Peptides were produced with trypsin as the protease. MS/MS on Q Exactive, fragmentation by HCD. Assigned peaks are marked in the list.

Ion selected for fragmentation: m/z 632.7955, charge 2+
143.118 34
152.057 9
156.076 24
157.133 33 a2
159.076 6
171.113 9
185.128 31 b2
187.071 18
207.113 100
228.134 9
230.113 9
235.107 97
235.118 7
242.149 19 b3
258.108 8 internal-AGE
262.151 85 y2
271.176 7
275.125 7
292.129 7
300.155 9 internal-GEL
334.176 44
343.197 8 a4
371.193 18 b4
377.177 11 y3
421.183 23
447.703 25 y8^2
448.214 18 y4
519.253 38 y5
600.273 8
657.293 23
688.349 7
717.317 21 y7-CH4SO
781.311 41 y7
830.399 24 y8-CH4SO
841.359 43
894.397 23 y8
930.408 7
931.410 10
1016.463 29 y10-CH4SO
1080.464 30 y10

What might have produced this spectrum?
LAGELM(+15.99)DAADSR
Estimated probability: 0.99

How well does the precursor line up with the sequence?
Theoretical m/z = 632.7955, thus error = -0.1 ppm.

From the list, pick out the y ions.
y2, y3, y4, y5, y7, y8 and y10.

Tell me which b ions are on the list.
b2, b3 and b4.

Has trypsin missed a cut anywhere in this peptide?
The peptide contains none.